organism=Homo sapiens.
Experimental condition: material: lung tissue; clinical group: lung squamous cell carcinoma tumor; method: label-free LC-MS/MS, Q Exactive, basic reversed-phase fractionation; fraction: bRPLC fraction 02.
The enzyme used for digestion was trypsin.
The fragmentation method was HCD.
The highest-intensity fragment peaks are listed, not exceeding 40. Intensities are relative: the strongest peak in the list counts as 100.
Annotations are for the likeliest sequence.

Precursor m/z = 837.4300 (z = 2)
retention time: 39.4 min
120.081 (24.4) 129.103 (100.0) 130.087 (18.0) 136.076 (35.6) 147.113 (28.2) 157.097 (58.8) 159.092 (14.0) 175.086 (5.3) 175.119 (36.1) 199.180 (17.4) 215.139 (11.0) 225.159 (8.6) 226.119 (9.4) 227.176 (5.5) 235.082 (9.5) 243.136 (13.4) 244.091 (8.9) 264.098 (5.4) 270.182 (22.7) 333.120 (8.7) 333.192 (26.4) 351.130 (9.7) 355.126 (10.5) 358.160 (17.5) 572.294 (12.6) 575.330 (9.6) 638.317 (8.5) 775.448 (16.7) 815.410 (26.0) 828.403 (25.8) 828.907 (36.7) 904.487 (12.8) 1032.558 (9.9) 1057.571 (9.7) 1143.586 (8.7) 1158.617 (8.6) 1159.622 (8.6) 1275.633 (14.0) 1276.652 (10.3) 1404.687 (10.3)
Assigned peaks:
* 129.10 = a1
* 130.09 = y1-NH3
* 147.11 = y1
* 157.10 = b1
* 159.09 = immonium W
* 215.14 = int IE-CO
* 243.14 = int IE
* 244.09 = int DQ
* 270.18 = b2
* 333.19 = y2
* 358.16 = int IED
* 572.29 = y9-NH3++
* 575.33 = y4
* 638.32 = y10++
* 775.45 = y6
* 828.91 = p-NH3++
* 904.49 = y7
* 1032.56 = y8
* 1143.59 = y9-NH3
* 1275.63 = y10
* 1404.69 = y11
Candidate: (carb)-IIEDQQESLNKWK - 99%
Modifications: carbamylation on the N-terminus
Formula: C73H116N20O25
Calculated mass: 1672.8420 Da
Precursor mass error: +2.0 ppm
Intensity explained: 63%
Backbone bonds with an ion: 9 of 12
From protein: Lupus La protein (SSB, P05455)
Position in protein: 318-330
Precursor neutral mass: 1672.845 Da
Residues whose order the peaks leave open: D4-Q5, S8-L9, N10-K11